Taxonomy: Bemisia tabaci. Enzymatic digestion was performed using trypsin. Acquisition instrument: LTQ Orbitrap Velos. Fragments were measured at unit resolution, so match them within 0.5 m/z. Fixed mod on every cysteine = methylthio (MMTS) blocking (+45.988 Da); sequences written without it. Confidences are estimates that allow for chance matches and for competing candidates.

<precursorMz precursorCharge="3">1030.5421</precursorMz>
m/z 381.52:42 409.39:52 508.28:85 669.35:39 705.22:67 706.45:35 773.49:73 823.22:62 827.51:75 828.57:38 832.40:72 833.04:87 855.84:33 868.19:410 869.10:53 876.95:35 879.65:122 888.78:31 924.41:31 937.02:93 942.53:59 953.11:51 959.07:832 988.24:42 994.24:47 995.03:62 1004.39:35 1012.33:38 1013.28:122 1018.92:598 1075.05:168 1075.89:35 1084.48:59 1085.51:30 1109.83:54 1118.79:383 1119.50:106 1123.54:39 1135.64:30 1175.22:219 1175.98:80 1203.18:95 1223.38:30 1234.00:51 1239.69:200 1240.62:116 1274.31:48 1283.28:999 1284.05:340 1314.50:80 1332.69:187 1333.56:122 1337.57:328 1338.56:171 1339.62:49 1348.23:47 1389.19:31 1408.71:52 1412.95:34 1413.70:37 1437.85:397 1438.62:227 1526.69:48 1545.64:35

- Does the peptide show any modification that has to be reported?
  Negative.

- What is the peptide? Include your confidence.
  QSPLVSELSLYDIVHAPGVAADLSHIETK
ID confidence: 0.99
Alternative assignments: none

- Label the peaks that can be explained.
  y24++	1283.28
y27+++	959.07
y19++	1018.92
b16-H2O++	868.19
y27++	1437.85
y21++	1118.79
y13+	1337.57
y22++	1175.22
y23++	1239.69
b12+ or y25++	1332.69
y13+ M+1	1338.56
y20++ or b21++	1075.05
y17++	879.65
y9+	1013.28
y18++	937.02
b5-NH3+	508.28
b12-H2O+	1314.50
y7+	827.51
y16++	823.22
y10+	1084.48
y8+	942.53
y14+	1408.71
b14-H2O+	1526.69
y13++	669.35
y7+ M+1	828.57
y15+	1545.64
b16++	876.95
y26++	1389.19
y10+ M+1	1085.51

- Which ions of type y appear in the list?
  y7, y8, y9, y10, y13, y14, y15, y16, y17, y18, y19, y21, y22, y23, y24, y26 and y27.

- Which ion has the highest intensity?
  At m/z 1283.28 the ion is y24++, which denotes the last 24 residues (SELSLYDIVHAPGVAADLSHIETK), charge 2+.